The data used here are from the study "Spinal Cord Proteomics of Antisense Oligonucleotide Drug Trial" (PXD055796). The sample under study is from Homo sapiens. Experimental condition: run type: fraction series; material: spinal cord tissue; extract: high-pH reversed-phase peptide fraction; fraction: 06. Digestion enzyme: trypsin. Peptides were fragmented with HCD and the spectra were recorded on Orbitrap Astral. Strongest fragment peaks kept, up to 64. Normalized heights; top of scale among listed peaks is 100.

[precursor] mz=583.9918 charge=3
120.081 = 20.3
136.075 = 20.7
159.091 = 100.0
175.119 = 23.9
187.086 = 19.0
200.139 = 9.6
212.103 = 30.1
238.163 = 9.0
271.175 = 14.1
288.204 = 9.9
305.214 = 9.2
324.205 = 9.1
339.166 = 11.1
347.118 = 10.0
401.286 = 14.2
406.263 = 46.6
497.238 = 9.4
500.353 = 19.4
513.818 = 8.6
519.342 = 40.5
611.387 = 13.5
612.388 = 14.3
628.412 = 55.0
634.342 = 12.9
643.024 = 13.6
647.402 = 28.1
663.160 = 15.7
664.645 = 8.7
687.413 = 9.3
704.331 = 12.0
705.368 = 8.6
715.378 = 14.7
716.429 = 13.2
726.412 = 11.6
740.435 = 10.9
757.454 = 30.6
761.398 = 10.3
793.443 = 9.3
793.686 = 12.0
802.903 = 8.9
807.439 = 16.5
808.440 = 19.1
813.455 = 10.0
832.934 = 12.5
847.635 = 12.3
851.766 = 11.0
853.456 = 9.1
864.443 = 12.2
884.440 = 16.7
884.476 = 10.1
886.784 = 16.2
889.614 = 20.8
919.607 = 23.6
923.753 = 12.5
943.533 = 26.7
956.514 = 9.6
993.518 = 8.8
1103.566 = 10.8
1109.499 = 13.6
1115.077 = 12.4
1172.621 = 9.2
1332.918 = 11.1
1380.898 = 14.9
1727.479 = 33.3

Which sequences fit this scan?
(tmtpro)-TLQC(cam)WEQVLLR - 99%

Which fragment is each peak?
* 159.091 = imm(W)
* 175.119 = y1
* 271.175 = y2-NH3
* 288.204 = y2
* 305.214 = intact tag
* 347.118 = C(cam)W internal
* 401.286 = y3
* 406.263 = b1
* 500.353 = y4
* 519.342 = b2
* 611.387 = y5-NH3
* 628.412 = y5
* 647.402 = b3
* 740.435 = y6-NH3
* 757.454 = y6
* 807.439 = b4
* 943.533 = y7
* 993.518 = b5
* 1103.566 = y8

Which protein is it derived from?
DmX-like protein 1 (DMXL1, Q9Y485), residues 2529 to 2539.

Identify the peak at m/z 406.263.
You are looking at b1 at m/z 406.263, which corresponds to the first residue (T), charge 1+.

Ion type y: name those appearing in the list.
y1, y2, y3, y4, y5, y6, y7 and y8.